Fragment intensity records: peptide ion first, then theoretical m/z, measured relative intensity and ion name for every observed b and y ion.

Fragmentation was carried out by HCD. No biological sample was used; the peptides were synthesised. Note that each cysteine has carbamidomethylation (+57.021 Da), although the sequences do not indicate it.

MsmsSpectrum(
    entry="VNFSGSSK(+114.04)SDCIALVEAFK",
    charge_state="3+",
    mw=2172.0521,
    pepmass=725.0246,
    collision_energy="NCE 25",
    mzs=[147.11,183.11,214.12,294.18,361.19,365.22,445.77,448.22,494.26,562.25,592.27,593.33,642.27,706.41,747.88,777.45,834.92,863.43,890.53,906.94,980.48,1037.50,1050.57,1165.59,1252.62],
    intensities=[0.160,0.030,1.000,0.110,0.250,0.150,0.030,0.090,0.270,0.060,0.050,0.330,0.040,0.450,0.060,0.860,0.050,0.250,0.160,0.460,0.440,0.120,0.120,0.100,0.180],
    ion=["y1","y3^2","b2","y2","b3","y3","y8^2","b4","y4","b10^2","b6","y5","b11^2","y6","y12^2","y7","y14^2","y15^2","y8","y16^2","y17^2","y18^2","y9","y10","y11"]
)

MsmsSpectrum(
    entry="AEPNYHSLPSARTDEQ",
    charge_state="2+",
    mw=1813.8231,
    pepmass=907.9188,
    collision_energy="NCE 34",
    mzs=[147.08,201.09,276.12,298.14,412.18,575.25,620.80,648.29,702.33,719.33,759.35,770.36,806.36,807.88,834.88,872.40,903.42,912.42,1016.50,1103.53,1240.59,1403.66,1517.70,1614.75],
    intensities=[0.030,0.070,0.010,0.010,0.030,0.080,0.140,0.050,0.050,0.040,0.030,0.010,0.070,0.430,0.010,0.010,1.000,0.040,0.300,0.710,0.420,0.090,0.060,0.050],
    ion=["y1","b2","y2","b3","b4","b5","y11^2","y5","y12^2","y6","y13^2","b14^2","y7","y14^2","b15^2","y15^2","y8","b8","y9","y10","y11","y12","y13","y14"]
)

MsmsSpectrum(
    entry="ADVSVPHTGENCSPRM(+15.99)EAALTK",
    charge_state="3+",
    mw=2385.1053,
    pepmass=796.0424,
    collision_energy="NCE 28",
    mzs=[147.11,187.07,248.16,286.14,361.24,373.17,472.24,554.26,697.33,790.36,840.89,909.42,957.94,1007.48,1013.44,1050.99,1120.51],
    intensities=[0.041,0.027,0.054,0.054,0.027,0.122,0.027,0.027,0.027,0.122,0.095,0.054,1.000,0.027,0.027,0.041,0.027],
    ion=["y1","b2","y2","b3","y3","b4","b5","b11^2","y12^2","y14^2","y15^2","y16^2","y17^2","y18^2","b19^2","y19^2","b21^2"]
)

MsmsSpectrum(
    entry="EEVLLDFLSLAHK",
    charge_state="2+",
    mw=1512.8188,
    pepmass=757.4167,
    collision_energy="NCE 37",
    mzs=[147.11,259.09,284.17,355.21,358.16,468.29,471.24,522.30,555.32,584.33,668.41,815.48,930.50,1043.59,1156.67,1255.74],
    intensities=[0.050,1.000,0.430,0.250,0.440,0.110,0.060,0.030,0.230,0.020,0.120,0.190,0.310,0.250,0.130,0.030],
    ion=["y1","b2","y2","y3","b3","y4","b4","y9^2","y5","b5","y6","y7","y8","y9","y10","y11"]
)

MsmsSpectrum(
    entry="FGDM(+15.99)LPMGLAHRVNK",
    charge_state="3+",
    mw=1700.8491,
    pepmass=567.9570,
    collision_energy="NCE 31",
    mzs=[147.11,205.10,261.16,320.12,327.20,360.22,362.71,419.26,447.77,467.16,513.29,516.33,561.81,580.24,618.36,653.38,677.30,691.87,721.36,724.42,749.39,777.90,837.51,865.36,894.53,1025.57,1122.62],
    intensities=[0.110,0.410,0.100,0.570,0.050,0.040,0.060,0.020,0.110,0.070,0.070,0.110,0.890,0.060,0.230,0.210,0.030,0.320,0.020,0.260,0.470,1.000,0.040,0.050,0.200,0.030,0.130],
    ion=["y1","b2","y2","b3","y5^2","y3","y6^2","y7^2","y8^2","b4","y9^2","y4","y10^2","b5","y11^2","y5","b6","y12^2","b13^2","y6","y13^2","y14^2","y7","b8","y8","y9","y10"]
)

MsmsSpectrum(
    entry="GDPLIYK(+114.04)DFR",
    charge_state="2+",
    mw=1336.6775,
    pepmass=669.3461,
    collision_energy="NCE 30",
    mzs=[173.06,175.12,270.11,322.19,383.19,421.71,437.21,478.25,496.28,583.32,640.84,659.34,679.35,842.42,955.50,1068.58,1165.64],
    intensities=[0.030,0.080,0.230,0.340,0.220,0.030,0.080,0.040,0.160,0.630,0.040,0.030,0.190,1.000,0.660,0.170,0.070],
    ion=["b2","y1","b3","y2","b4","y5^2","y3","y6^2","b5","y8^2","y9^2","b6","y4","y5","y6","y7","y8"]
)

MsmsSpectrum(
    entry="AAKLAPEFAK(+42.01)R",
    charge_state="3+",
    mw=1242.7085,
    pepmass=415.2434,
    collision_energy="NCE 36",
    mzs=[143.08,175.12,208.63,271.18,276.68,282.17,345.22,384.26,395.22,416.26,455.30,552.35,563.33,681.39,692.37,789.43,860.46,973.55],
    intensities=[0.100,0.500,0.020,0.090,0.040,0.040,0.340,0.300,0.040,0.990,0.750,0.040,1.000,0.090,0.260,0.140,0.060,0.040],
    ion=["b2","y1","y3^2","b3","b6^2","y4^2","y2","b4","y6^2","y3","b5","b6","y4","b7","y5","y6","y7","y8"]
)

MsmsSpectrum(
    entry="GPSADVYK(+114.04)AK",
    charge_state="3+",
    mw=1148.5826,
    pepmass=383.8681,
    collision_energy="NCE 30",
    mzs=[147.11,155.08,218.15,242.11,312.18,313.15,428.18,460.29,527.25,623.35,722.42,837.45],
    intensities=[0.240,0.280,0.520,0.150,0.060,0.080,0.380,1.000,0.130,0.680,0.080,0.180],
    ion=["y1","b2","y2","b3","y4^2","b4","b5","y3","b6","y4","y5","y6"]
)

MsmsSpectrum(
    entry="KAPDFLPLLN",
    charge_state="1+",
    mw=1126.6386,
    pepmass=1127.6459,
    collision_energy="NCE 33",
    mzs=[200.14,246.14,297.19,412.22,456.28,559.29,569.37,672.37,769.42,882.51,928.51,995.59],
    intensities=[0.040,0.100,0.040,0.160,0.690,0.100,0.120,1.000,0.090,0.200,0.130,0.220],
    ion=["b2","y2","b3","b4","y4","b5","y5","b6","b7","b8","y8","b9"]
)

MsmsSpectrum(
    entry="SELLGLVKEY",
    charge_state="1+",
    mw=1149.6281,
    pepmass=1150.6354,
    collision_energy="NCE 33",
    mzs=[217.08,311.12,330.17,439.22,443.25,500.27,538.29,613.36,651.37,708.39,712.42,821.48,840.52,934.56,969.56],
    intensities=[0.540,0.040,0.840,0.780,0.140,1.000,0.260,0.540,0.060,0.140,0.140,0.080,0.030,0.050,0.400],
    ion=["b2","y2","b3","y3","b4","b5","y4","b6","y5","y6","b7","y7","b8","y8","b9"]
)

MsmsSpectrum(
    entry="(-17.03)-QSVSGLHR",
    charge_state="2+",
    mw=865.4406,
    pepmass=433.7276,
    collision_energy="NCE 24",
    mzs=[175.12,199.07,241.65,285.16,298.14,312.18,334.70,378.21,385.17,425.26,442.19,482.28,555.28,569.32,668.38,692.34],
    intensities=[0.370,0.050,0.120,0.850,0.170,0.680,0.250,0.050,0.210,0.120,0.170,0.830,0.040,1.000,0.040,0.170],
    ion=["y1","b2","y4^2","y5^2","b3","y2","y6^2","y7^2","b4","y3","b5","y4","b6","y5","y6","b7"]
)

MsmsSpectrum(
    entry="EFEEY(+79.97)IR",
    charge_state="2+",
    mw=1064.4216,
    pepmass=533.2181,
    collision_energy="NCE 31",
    mzs=[175.12,277.12,288.20,468.70,531.23,660.28,789.32,936.39],
    intensities=[0.470,0.140,0.350,0.030,0.760,1.000,0.470,0.040],
    ion=["y1","b2","y2","y6^2","y3","y4","y5","y6"]
)